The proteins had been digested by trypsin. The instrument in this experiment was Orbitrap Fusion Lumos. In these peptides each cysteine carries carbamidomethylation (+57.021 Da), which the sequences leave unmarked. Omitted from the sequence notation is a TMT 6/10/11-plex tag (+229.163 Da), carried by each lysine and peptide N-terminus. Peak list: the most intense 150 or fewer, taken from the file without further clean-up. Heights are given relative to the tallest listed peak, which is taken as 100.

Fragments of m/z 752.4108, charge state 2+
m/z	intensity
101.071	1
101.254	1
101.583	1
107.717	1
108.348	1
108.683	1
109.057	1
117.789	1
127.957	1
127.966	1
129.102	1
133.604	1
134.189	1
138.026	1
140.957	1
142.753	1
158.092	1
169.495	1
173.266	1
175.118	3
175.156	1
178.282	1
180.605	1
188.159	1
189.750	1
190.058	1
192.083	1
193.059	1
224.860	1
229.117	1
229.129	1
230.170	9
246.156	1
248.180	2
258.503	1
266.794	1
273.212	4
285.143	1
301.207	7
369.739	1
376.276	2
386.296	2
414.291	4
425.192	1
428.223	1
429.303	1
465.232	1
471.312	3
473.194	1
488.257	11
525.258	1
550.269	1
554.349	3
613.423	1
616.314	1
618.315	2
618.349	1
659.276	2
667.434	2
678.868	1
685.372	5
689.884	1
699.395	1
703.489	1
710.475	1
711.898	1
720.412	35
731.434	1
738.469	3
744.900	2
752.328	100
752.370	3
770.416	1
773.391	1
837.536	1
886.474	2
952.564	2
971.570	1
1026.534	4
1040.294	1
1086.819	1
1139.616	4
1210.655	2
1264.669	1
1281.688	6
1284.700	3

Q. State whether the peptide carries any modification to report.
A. Yes, it bears oxidation on M4.

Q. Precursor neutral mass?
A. The expression (m/z − 1.00728) × 2 evaluates to 1502.807 Da.

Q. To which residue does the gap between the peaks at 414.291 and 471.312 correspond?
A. Here the gap is 57.021, a match for glycine (G) with its residue mass of 57.021.

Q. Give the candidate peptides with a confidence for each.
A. ALGM(+15.99)LAVDNQAR [0.99]

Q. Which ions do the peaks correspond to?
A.
- precursor-CH4SO++, 720.412
- y4, 488.257
- intact tag, 230.170
- b1, 301.207
- a1, 273.212
- y10-CH4SO, 1026.534
- b2, 414.291
- y11-CH4SO, 1139.616
- y1, 175.118
- b4-CH4SO, 554.349
- b6-CH4SO, 738.469
- b3, 471.312
- b8-CH4SO, 952.564
- b5-CH4SO, 667.434
- a2, 386.296
- y8, 886.474
- b5, 731.434
- y2, 246.156
- b4, 618.349
- y7, 773.391
- y2-NH3, 229.129
- b7-CH4SO, 837.536
- y1-NH3, 158.092
- immonium Q, 101.071

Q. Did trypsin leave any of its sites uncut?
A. There are none.